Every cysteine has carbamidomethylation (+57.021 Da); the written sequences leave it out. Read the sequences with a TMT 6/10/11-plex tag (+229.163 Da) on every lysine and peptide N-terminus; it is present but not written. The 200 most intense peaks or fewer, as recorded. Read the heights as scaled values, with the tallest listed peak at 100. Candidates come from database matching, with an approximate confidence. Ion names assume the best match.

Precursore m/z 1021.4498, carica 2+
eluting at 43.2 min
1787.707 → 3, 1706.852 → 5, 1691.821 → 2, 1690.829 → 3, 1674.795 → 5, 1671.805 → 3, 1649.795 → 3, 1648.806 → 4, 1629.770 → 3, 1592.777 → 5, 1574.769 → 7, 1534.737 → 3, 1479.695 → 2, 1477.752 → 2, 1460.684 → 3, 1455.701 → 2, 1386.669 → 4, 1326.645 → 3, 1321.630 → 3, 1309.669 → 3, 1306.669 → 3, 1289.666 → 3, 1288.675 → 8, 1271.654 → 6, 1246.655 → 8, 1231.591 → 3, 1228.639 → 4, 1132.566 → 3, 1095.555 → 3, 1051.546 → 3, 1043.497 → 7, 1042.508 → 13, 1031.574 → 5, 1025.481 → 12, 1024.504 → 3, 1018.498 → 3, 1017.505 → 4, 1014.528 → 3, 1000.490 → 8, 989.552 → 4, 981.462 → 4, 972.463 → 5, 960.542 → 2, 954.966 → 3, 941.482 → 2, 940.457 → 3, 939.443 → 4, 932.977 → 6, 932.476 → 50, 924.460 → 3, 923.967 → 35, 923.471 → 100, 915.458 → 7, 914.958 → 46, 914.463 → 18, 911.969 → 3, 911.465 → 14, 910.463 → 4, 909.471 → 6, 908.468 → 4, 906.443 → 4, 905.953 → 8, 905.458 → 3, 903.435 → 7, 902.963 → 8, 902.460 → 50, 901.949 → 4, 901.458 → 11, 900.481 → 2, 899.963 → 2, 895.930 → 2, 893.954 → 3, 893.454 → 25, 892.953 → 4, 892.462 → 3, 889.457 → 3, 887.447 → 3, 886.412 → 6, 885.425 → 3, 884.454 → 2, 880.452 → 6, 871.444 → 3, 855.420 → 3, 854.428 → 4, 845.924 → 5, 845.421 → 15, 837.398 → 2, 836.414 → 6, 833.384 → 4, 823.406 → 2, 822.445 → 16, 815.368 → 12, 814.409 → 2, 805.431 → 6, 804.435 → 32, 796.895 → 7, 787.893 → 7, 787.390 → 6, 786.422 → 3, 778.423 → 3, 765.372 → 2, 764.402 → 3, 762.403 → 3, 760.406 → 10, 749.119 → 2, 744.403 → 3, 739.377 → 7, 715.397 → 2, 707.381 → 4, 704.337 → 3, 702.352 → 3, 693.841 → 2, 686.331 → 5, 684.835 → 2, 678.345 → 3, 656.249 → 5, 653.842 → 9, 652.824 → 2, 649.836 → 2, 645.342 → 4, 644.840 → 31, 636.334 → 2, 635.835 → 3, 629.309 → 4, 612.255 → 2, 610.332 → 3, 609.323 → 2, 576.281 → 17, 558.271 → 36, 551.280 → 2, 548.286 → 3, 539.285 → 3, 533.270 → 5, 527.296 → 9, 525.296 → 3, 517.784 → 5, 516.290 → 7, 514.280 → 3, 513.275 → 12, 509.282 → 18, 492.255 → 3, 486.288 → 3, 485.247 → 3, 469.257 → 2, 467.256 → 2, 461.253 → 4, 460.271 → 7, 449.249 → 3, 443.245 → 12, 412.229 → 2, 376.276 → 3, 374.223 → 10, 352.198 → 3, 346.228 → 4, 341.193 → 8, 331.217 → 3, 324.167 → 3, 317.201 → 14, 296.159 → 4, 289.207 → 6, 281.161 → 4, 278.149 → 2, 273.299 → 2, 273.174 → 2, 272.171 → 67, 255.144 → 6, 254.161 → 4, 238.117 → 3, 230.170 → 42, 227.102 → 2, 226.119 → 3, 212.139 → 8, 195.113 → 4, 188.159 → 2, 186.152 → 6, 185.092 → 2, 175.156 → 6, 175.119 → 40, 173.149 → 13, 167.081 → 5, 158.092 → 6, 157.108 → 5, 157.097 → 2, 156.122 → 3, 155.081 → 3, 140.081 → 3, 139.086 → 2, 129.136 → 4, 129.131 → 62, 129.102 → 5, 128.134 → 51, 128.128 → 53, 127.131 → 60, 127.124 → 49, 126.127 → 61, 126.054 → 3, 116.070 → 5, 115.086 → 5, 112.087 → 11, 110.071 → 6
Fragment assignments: {"175.119": "y1+ +R", "272.171": "y2+ +P", "317.201": "b1+ +S", "374.223": "b2+ +G", "656.249": "b4+ +S[Phospho]D", "157.108": "y1-H2O+", "158.092": "y1-NH3+", "254.161": "y2-H2O+", "255.144": "y2-NH3+", "341.193": "y3-H3PO4+", "412.229": "y4-H3PO4+", "509.282": "y5-H3PO4+", "610.332": "y6-H3PO4+", "707.381": "y7-H3PO4+", "804.435": "y8-H3PO4+", "960.542": "y9-H3PO4+", "1031.574": "y10-H3PO4+", "516.290": "y10-H3PO4++", "609.323": "y12-H3PO4++", "1288.675": "y13-H3PO4+", "644.840": "y13-H3PO4++", "702.352": "y14-H3PO4++", "443.245": "b3-H3PO4+", "558.271": "b4-H3PO4+", "629.309": "b5-H3PO4+", "686.331": "b6-H3PO4+", "815.368": "b7-H3PO4+", "886.412": "b8-H3PO4+", "1042.508": "b9-H3PO4+", "289.207": "a1+", "346.228": "a2+", "972.463": "prec-H3PO4++", "278.149": "PPT-H2O internal", "296.159": "PPT internal", "112.087": "immonium R-NH3", "230.170": "intact tag", "126.127": "reporter", "127.124": "reporter", "127.131": "reporter", "128.128": "reporter", "128.134": "reporter", "129.131": "reporter", "129.136": "reporter", "273.174": "y2+ iso1", "645.342": "y13-H3PO4++ iso1"}
Leading candidate: SGS[Phospho]DAGEARPPTPAS[Phospho]PR 0.50 or SGS[Phospho]DAGEARPPT[Phospho]PASPR 0.50
The site of the modification is ambiguous.
Protein: Signal-induced proliferation-associated protein 1 (SIPA1, Q96FS4); Organism: Homo sapiens

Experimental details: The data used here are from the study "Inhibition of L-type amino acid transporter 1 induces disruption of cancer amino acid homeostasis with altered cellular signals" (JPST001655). This sample is of Homo sapiens origin. The sample: material: biliary tract cancer cells; strain: KKU-100; time: 15 min; extract: Fe(III)-IMAC phosphopeptide enrichment. Protein digestion was performed with trypsin. The instrument in this experiment was Q Exactive.